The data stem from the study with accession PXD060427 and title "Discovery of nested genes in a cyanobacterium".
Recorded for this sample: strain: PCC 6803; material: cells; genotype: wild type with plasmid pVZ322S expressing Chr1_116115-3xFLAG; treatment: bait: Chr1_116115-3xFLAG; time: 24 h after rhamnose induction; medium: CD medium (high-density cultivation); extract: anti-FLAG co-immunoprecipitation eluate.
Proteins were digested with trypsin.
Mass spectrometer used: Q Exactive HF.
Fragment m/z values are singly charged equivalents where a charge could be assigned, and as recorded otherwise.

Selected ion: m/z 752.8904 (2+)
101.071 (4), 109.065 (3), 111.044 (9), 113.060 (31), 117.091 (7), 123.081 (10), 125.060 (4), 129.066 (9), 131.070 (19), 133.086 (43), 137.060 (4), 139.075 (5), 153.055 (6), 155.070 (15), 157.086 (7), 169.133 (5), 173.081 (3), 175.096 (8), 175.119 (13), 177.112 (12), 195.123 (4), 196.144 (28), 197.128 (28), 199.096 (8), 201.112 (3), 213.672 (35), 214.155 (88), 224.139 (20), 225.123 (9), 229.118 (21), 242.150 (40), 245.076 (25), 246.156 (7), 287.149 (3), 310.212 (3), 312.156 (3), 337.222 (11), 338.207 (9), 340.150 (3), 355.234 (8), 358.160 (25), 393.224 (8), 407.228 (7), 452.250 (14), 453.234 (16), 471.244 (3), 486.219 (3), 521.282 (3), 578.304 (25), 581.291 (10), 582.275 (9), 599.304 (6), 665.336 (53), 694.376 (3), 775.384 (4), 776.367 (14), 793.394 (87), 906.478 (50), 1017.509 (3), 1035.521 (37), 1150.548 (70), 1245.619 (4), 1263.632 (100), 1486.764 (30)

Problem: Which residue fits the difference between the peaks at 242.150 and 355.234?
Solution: The difference is 113.084, which corresponds to leucine or isoleucine (L/I), residue mass 113.084.

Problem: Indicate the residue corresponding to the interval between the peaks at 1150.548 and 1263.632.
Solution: They sit 113.084 apart, and that matches leucine or isoleucine (L/I) (residue mass 113.084).

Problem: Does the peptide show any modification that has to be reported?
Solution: No, nothing to report.

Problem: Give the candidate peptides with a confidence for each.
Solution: {"QILDEIQSGQFAR": 0.99}

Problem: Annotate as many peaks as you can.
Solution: a_1 101.071, y_1 175.119, a_2 214.155, b_2-H2O 224.139, b_2-NH3 225.123, int. LD 229.118, b_2 242.150, int. DE 245.076, y_2 246.156, b_3-H2O 337.222, b_3-NH3 338.207, int. LDE-H2O 340.150, b_3 355.234, int. LDE 358.160, y_3 393.224, b_4-H2O 452.250, b_4-NH3 453.234, int. ILDE 471.244, int. DEIQ 486.219, y_4 521.282, y_5 578.304, b_5-H2O 581.291, b_5-NH3 582.275, b_5 599.304, y_6 665.336, b_6-H2O 694.376, y_7-H2O 775.384, y_7-NH3 776.367, y_7 793.394, y_8 906.478, y_9-H2O 1017.509, y_9 1035.521, y_10 1150.548, y_11-H2O 1245.619, y_11 1263.632

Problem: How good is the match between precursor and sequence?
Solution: The calculated m/z equals 752.8914; accordingly, the error equals -1.3 ppm.